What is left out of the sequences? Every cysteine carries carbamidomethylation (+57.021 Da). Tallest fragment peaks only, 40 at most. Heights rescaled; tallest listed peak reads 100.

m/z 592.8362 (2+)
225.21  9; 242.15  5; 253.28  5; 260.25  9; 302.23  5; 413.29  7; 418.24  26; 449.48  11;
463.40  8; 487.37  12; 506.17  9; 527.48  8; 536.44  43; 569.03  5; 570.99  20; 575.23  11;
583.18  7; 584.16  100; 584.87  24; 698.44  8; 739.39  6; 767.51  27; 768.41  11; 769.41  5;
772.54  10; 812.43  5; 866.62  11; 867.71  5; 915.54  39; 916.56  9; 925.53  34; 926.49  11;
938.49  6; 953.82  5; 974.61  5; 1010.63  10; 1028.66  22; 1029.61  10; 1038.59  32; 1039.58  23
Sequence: LPSDREAGVLK
Certainty: 0.99
Modifications: none; Formula: C51H89N15O17; Precursor mass error: +1.5 ppm; Intensity explained: 53%; Backbone bonds with an ion: 7 of 10; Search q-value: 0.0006; From protein: RRM domain-containing protein (CHLRE_06g275100v5, A0A2K3DNK6); Location: 380-390; Taxon: Chlamydomonas reinhardtii; Order taken from the database: S3-D4, R5-E6, G8-V9
What each peak is: [(242.15, "y(2)-H2O"), (260.25, "y(2)"), (413.29, "b(4)"), (463.40, "b(9)++"), (487.37, "y(5)"), (527.48, "y(10)-H2O++"), (536.44, "y(10)++"), (584.16, "parent-H2O++"), (698.44, "b(6)"), (769.41, "b(7)"), (772.54, "y(7)"), (925.53, "b(9)"), (926.49, "b(9) 13C"), (974.61, "y(9)"), (1010.63, "a(10)"), (1038.59, "b(10)"), (1039.58, "b(10) 13C")]

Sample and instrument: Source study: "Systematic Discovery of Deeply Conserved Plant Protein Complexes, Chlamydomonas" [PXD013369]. Organism of origin: Chlamydomonas reinhardtii. Experimental condition: run type: fraction series; strain: UTEX 2337 (cell wall-less); material: whole cells; extract: nuclear extract (CelLytic PN kit); method: size exclusion fractionation (BioSep-SEC-s4000), Orbitrap Fusion; fraction: 27. Proteolysis: trypsin. Fragment tolerance: 0.5 m/z.